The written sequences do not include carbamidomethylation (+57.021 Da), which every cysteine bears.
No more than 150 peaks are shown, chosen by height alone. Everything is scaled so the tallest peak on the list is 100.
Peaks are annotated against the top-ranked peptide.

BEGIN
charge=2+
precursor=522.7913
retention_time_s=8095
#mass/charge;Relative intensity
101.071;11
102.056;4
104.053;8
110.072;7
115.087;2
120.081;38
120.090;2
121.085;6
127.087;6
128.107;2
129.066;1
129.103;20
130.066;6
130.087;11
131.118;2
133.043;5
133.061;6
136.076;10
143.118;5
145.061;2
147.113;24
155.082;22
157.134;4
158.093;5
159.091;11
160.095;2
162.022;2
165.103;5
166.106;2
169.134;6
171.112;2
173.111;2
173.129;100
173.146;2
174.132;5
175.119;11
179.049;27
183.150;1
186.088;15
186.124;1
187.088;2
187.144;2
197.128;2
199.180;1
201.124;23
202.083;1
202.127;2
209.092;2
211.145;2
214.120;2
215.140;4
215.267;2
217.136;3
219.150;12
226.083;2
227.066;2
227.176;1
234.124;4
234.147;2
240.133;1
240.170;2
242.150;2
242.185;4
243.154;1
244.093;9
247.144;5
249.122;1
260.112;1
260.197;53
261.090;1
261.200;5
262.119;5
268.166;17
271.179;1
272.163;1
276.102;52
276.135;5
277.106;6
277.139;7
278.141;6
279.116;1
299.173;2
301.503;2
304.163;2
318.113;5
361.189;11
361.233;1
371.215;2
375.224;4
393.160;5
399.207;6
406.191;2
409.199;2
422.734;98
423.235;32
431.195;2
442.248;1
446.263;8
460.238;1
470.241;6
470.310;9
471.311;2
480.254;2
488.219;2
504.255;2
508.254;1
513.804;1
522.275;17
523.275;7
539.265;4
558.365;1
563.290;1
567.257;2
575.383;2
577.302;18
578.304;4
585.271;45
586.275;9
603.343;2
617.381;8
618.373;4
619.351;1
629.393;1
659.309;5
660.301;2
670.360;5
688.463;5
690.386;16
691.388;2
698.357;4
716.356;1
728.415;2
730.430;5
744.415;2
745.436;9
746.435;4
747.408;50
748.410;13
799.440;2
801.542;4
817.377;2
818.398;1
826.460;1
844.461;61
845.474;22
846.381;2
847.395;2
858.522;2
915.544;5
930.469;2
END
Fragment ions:
147.11 y1+ +K
260.20 y2+ +L
375.22 y3+ +D
446.26 y4+ +A
577.30 y5+ +M
690.39 y6+ +L
747.41 y7+ +G
844.46 y8+ +P
422.73 y8++
201.12 b2+ +SL
670.36 b7+
129.10 y1-H2O+
130.09 y1-NH3+
242.19 y2-H2O+
173.13 a2+
127.09 PG-CO internal
143.12 GL-CO internal
155.08 PG internal
171.11 GL internal
183.15 LP-CO internal
211.15 LP internal
268.17 LPG internal
318.11 MAD internal
399.21 PGLM internal
431.20 LMAD internal
470.24 PGLMA internal
585.27 PGLMAD internal
104.05 imm. M
174.13 a2+ isotope
202.13 b2+ isotope
261.20 y2+ isotope
423.24 y8++ isotope
578.30 y5+ isotope
586.28 PGLMAD internal isotope
691.39 y6+ isotope
748.41 y7+ isotope
Peptide call: SLPGLMADLK - 99%
Mods: none; Precursor error: -0.4 ppm; Explained intensity: 56%; Bond coverage: 8 of 9; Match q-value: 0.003; Specificity: one end was not made by the enzyme; Residues the ladder does not order: S1-L2

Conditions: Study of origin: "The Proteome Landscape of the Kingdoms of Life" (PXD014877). The sample: organism: Gallus gallus; fraction: high-pH fraction 7. The digestion used trypsin. MS instrument: Q Exactive | fragmentation: HCD.